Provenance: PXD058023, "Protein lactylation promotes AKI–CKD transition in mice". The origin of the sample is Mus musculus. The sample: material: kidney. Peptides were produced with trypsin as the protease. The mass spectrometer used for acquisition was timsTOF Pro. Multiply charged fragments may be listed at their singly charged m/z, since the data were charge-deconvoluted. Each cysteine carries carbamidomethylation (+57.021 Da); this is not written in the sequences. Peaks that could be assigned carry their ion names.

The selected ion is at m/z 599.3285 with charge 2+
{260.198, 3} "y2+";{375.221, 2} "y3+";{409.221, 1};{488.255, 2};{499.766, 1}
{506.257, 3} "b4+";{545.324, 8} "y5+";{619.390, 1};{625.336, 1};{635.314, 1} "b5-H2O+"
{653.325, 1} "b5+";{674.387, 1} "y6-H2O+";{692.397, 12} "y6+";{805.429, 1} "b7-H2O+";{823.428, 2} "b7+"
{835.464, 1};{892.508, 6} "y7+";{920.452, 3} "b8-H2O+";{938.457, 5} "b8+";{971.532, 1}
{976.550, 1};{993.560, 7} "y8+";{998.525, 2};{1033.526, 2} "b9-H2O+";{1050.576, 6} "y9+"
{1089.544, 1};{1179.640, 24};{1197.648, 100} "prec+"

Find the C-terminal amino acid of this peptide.
The residue is lysine (K).

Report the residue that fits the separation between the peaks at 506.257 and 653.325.
Taking the difference yields 147.068, in agreement with phenylalanine (F), residue mass 147.068.

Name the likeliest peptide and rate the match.
FGTK[Lactyl]FGLDLK
Assignment confidence: 90%

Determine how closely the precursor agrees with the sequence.
The calculated m/z equals 599.3293; accordingly, the error equals -1.4 ppm.